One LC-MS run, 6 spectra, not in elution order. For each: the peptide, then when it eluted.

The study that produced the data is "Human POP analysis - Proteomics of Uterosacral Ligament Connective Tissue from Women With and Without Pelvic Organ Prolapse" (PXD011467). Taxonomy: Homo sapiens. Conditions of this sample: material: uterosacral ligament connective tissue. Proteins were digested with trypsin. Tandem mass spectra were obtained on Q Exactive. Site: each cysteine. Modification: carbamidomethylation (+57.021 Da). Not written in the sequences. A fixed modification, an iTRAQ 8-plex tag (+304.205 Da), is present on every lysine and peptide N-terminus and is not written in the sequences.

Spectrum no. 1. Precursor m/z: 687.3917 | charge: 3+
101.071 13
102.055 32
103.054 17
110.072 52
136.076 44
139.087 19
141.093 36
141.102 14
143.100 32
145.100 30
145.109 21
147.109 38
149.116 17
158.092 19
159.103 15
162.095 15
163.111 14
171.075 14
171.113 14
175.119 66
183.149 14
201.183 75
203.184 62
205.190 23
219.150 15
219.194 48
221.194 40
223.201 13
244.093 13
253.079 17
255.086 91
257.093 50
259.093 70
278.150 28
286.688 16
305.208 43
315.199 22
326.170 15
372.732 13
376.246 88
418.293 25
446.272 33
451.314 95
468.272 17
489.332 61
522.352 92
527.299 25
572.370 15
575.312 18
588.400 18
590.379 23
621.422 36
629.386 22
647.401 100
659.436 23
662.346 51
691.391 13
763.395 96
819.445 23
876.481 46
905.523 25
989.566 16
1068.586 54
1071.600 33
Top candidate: AITGPPTELITSEVTAR, confident
Annotation:
175.119: y1
446.272: y4
575.312: y5
662.346: y6
763.395: y7
876.481: y8
989.566: y9
376.246: b1
489.332: b2
590.379: b3
647.401: b4
1071.600: b8
158.092: y1-NH3
572.370: b3-H2O
629.386: b4-H2O
102.055: immonium E
Elution time: 58.6 minutes

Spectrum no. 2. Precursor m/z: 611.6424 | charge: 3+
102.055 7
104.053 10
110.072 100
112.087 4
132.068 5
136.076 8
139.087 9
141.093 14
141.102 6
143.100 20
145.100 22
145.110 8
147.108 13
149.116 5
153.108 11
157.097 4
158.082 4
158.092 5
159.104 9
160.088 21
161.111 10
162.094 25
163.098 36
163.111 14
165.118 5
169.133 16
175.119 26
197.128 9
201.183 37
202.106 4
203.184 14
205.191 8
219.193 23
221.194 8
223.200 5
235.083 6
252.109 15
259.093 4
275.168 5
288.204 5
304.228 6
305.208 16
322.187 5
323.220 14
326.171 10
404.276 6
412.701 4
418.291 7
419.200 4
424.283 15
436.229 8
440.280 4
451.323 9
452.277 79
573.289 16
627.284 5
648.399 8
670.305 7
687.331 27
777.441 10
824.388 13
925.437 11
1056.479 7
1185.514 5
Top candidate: FPVEMTHNHNFR, confident
Annotation:
175.119: y1
322.187: y2
436.229: y3
573.289: y4
687.331: y5
824.388: y6
412.701: y6^2
925.437: y7
1056.479: y8
1185.514: y9
452.277: b1
648.399: b3
777.441: b4
158.092: y1-NH3
419.200: y3-NH3
670.305: y5-NH3
424.283: a1
169.133: PV-CO internal
197.128: PV internal
252.109: HN internal
326.171: PVE internal
102.055: immonium E
104.053: immonium M
110.072: immonium H
112.087: immonium R-NH3
Elution time: 40.6 minutes

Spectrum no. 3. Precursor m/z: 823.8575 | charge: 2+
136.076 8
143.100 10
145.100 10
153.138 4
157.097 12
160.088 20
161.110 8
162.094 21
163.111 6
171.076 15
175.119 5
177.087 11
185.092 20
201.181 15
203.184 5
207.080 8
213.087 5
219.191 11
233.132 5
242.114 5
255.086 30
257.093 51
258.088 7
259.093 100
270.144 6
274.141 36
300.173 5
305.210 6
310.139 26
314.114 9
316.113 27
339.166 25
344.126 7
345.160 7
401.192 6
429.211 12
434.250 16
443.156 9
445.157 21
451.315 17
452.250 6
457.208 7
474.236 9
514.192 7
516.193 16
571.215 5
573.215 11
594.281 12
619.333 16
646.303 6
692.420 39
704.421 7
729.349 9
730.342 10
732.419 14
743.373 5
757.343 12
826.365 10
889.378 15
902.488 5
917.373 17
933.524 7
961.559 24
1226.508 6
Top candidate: ECYCPPDFPSA, confident
Annotation:
177.087: y2
274.141: y3
730.342: y7
434.250: b1
594.281: b2
757.343: b3
917.373: b4
1226.508: b7
729.349: a3
889.378: a4
136.076: immonium Y
305.210: whole tag
Elution time: 53.5 minutes

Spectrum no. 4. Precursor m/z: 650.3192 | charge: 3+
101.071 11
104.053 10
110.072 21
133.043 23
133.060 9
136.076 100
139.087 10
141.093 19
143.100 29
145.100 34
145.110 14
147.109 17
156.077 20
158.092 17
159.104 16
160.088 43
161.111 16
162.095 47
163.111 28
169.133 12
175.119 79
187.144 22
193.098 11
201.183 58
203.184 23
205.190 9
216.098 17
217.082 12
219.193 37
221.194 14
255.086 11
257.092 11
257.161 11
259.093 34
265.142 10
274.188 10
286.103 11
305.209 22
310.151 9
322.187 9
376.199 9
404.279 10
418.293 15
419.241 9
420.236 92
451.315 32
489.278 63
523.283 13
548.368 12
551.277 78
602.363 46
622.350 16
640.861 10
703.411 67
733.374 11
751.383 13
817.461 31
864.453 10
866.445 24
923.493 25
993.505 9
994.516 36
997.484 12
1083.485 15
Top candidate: DMVTDCGYTISQVR, confident
Annotation:
175.119: y1
274.188: y2
489.278: y4
602.363: y5
703.411: y6
923.493: y8
420.236: b1
551.277: b2
1083.485: b7
158.092: y1-NH3
257.161: y2-NH3
523.283: a2
622.350: a3
216.098: SQ internal
217.082: TD internal
101.071: immonium Q
104.053: immonium M
133.043: immonium C(cam)
136.076: immonium Y
Elution time: 44.4 minutes

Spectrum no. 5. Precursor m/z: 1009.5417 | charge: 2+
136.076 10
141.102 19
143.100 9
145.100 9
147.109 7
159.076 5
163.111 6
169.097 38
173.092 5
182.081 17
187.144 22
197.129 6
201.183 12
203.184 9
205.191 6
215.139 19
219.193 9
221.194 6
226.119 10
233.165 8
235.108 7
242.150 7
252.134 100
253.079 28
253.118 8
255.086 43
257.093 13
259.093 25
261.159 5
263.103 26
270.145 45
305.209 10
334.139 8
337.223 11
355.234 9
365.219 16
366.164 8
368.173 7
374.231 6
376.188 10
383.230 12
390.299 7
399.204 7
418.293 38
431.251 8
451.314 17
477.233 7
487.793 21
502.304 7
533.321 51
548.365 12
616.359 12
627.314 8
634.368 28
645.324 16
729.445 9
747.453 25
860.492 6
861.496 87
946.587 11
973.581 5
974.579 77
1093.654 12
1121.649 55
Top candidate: IDTINLFPATLFDAY, confident
Annotation:
182.081: y1
253.118: y2
418.293: b1
533.321: b2
634.368: b3
747.453: b4
861.496: b5
974.579: b6
1121.649: b7
235.108: y2-H2O
616.359: b3-H2O
729.445: b4-H2O
390.299: a1
946.587: a6
1093.654: a7
252.134: PAT-H2O internal
270.145: PAT internal
334.139: FDA internal
376.188: LFD internal
383.230: PATL internal
477.233: TLFD internal
645.324: PATLFD internal
136.076: immonium Y
305.209: whole tag
Elution time: 108.3 minutes

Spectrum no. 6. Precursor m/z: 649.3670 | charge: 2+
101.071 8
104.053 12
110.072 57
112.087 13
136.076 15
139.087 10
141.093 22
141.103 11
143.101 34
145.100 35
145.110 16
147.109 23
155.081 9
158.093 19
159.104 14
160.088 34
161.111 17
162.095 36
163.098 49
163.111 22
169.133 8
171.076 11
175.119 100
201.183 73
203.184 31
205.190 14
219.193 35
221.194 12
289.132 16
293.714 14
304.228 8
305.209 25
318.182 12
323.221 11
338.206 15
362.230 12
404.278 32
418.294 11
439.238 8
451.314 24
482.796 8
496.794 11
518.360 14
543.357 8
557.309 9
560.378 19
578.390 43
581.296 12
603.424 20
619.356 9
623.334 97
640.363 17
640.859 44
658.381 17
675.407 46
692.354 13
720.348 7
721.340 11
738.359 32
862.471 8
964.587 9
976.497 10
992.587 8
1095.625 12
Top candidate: VRN[Deamidated]GFLMR, confident
Annotation:
175.119: y1
623.334: y5
738.359: y6
404.278: b1
560.378: b2
675.407: b3
992.587: b6
496.794: b6^2
158.093: y1-NH3
289.132: y2-NH3
721.340: y6-NH3
543.357: b2-NH3
658.381: b3-NH3
862.471: b5-NH3
964.587: a6
640.363: precursor-H2O^2
640.859: precursor-NH3^2
318.182: GFL internal
104.053: immonium M
112.087: immonium R-NH3
Elution time: 36.4 minutes